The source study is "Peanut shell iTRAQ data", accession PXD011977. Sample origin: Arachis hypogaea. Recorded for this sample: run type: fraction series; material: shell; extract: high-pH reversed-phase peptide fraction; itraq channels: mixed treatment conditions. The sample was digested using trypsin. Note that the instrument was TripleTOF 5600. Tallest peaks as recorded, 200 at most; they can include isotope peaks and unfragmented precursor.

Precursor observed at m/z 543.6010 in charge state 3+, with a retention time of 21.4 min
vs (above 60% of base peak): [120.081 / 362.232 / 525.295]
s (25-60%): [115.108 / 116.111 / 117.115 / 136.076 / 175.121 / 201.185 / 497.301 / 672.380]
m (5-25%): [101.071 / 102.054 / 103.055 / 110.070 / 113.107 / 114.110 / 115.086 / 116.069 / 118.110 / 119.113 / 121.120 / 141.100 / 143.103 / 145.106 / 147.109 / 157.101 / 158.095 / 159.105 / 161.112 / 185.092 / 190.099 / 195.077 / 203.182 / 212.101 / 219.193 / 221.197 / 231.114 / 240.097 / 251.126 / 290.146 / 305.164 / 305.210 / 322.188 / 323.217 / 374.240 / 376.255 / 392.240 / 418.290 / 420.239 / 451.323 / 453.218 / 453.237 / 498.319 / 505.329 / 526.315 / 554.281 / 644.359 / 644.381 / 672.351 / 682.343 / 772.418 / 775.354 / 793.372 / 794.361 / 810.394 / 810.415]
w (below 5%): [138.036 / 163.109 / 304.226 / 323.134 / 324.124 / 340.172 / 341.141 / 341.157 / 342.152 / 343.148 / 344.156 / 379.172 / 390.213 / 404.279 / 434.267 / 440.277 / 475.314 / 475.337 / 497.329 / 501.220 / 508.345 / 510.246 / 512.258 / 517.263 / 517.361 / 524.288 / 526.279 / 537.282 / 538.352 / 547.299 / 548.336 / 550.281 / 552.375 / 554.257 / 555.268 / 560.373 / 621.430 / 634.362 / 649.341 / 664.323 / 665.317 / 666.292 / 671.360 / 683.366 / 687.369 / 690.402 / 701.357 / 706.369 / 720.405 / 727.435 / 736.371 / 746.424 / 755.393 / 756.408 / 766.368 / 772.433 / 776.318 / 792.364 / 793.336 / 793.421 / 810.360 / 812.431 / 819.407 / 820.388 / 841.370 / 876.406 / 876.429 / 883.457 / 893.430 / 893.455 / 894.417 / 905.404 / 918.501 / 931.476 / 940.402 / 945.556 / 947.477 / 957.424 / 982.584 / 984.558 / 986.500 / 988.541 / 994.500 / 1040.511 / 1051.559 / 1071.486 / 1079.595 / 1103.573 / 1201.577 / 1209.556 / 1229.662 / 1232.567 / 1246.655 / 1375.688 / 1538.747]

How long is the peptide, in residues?
Residues: 10.

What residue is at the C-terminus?
Arginine (R)

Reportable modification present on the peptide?
Yes. To be listed: an iTRAQ 8-plex tag on the N-terminus and oxidation on M4.

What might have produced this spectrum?
1. [+304.2054]-GYFM[+15.9949]QQTMFR (confident)

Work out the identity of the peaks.
175.121 is y1 | 322.188 is y2 | 453.237 is y3 | 554.281 is y4 | 682.343 is y5 | 810.394 is y6 | 957.424 is y7 | 362.232 is b1 | 525.295 is b2 | 672.380 is b3 | 819.407 is b4 | 947.477 is b5 | 158.095 is y1-NH3 | 305.164 is y2-NH3 | 664.323 is y5-H2O | 665.317 is y5-NH3 | 793.372 is y6-NH3 | 893.430 is y7-CH4SO | 940.402 is y7-NH3 | 1040.511 is y8-CH4SO | 497.301 is a2 | 644.381 is a3 | 101.071 is immonium Q | 136.076 is immonium Y | 113.107 is tag reporter | 114.110 is tag reporter | 115.108 is tag reporter | 116.111 is tag reporter | 117.115 is tag reporter | 118.110 is tag reporter | 119.113 is tag reporter | 121.120 is tag reporter